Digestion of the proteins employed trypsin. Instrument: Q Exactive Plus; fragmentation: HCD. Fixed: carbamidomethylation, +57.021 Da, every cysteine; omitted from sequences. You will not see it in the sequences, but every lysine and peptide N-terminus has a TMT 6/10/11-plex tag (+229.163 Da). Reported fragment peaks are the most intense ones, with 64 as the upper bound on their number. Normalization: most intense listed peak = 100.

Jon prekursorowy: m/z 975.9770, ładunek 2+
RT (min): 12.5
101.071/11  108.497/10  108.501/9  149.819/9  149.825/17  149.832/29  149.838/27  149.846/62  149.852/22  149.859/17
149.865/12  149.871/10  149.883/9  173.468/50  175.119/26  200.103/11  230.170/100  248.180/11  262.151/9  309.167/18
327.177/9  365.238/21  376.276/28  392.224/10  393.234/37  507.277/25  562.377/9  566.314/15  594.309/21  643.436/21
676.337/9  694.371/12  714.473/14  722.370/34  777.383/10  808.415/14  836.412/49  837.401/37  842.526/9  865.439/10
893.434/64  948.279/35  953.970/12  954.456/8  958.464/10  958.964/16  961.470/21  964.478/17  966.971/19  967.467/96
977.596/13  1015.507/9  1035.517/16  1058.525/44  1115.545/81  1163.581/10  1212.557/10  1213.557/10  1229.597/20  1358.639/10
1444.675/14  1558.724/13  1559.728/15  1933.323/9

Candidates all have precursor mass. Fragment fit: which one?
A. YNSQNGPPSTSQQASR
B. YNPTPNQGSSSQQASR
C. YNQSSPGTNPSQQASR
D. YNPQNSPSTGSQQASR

Result: A, YNSQNGPPSTSQQASR.

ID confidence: 99%
Peaks accounted for:
Imm-Q 101.071
y1 175.119
int(QA) 200.103
tag ion 230.170
y2 262.151
a1 365.238
b1 393.234
b2 507.277
a3 566.314
b3 594.309
y6 676.337
a4 694.371
b4 722.370
y7 777.383
a5 808.415
b5 836.412
a6 865.439
b6 893.434
y9 961.470
prec-H2O++ 966.971
prec-NH3++ 967.467
y10 1058.525
y11 1115.545
y12-NH3 1212.557
y12-NH3 M+1 1213.557
y12 1229.597
y14 1444.675
y15 1558.724
y15 M+1 1559.728